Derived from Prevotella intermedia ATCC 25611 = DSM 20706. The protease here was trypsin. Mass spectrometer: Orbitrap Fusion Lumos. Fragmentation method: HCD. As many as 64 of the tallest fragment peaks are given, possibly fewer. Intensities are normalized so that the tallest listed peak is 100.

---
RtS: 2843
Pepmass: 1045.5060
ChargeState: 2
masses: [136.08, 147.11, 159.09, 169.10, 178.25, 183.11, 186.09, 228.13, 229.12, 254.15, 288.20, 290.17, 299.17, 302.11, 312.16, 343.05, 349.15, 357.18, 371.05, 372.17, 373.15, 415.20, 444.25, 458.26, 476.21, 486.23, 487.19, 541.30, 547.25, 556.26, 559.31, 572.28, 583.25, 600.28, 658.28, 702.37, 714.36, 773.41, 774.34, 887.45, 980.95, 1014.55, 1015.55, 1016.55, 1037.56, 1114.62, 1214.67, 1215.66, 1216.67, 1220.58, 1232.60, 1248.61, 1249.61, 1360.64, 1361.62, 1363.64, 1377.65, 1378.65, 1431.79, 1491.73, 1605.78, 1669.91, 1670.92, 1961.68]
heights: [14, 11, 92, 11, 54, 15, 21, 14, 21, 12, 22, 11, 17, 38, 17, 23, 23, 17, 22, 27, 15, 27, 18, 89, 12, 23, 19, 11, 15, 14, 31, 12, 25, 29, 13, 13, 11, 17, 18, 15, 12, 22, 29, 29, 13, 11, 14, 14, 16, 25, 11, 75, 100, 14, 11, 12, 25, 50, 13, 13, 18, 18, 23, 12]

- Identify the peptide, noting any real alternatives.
  #1 IDWANIEPTYNAE(+14.02)TPAE(+14.02)K (confidence 90%)

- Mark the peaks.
  1249.61 = y11 13C | 159.09 = Imm-W | 458.26 = y4 | 1248.61 = y11 | 559.31 = y5 | 600.28 = b5 | 415.20 = b3 | 372.17 = internal WAN | 583.25 = b5-NH3 | 1377.65 = y12 | 486.23 = b4 | 349.15 = internal YNA | 229.12 = b2 | 487.19 = internal DWAN | 312.16 = internal PAE(+14.02) | 357.18 = internal NIE | 773.41 = y7 | 299.17 = internal ANI | 547.25 = internal PTYNA | 373.15 = internal DWA | 887.45 = y8 | 136.08 = Imm-Y | 702.37 = y6 | 476.21 = internal PTYN | 572.28 = a5 | 541.30 = y5-H2O | 147.11 = y1 | 290.17 = y2

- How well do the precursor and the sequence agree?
  The mass error is -1.4 ppm, as the calculated m/z is 1045.5075.

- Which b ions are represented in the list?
  b2, b3, b4 and b5.

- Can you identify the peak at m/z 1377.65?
  Ion: y12. m/z: 1377.65. Corresponds to the last 12 residues (EPTYNAETPAEK), charge 1+.